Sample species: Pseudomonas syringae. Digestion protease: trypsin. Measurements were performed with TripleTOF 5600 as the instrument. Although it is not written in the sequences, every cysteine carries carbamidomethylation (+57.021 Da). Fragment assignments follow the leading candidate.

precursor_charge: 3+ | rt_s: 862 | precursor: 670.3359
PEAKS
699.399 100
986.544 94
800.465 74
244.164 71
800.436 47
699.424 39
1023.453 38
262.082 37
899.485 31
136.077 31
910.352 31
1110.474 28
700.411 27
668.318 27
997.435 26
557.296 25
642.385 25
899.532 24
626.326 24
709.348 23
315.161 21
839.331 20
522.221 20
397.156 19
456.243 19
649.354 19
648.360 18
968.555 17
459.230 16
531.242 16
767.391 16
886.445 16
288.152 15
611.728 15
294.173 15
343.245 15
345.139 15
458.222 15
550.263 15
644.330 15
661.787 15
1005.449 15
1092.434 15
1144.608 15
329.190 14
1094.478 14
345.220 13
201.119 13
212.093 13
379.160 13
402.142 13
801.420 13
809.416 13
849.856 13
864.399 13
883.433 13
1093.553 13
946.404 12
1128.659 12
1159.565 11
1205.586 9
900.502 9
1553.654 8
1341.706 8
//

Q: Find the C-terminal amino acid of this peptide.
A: It is lysine (K).

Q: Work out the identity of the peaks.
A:
- y2, 244.164
- y6, 642.385
- y7, 699.399
- y8, 800.465
- y9, 899.532
- y10, 986.544
- b3, 262.082
- b8, 839.331
- b9, 910.352
- b10, 1023.453
- b11, 1110.474
- b16, 1553.654
- y10-H2O, 968.555
- y14-NH3, 1341.706
- b10-H2O, 1005.449
- internal-SVT, 288.152
- internal-TGAD, 345.139
- imm(Y), 136.077

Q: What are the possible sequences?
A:
#1 GGM[Oxidation]YPETSAISVTGADIVPK: firm, 99%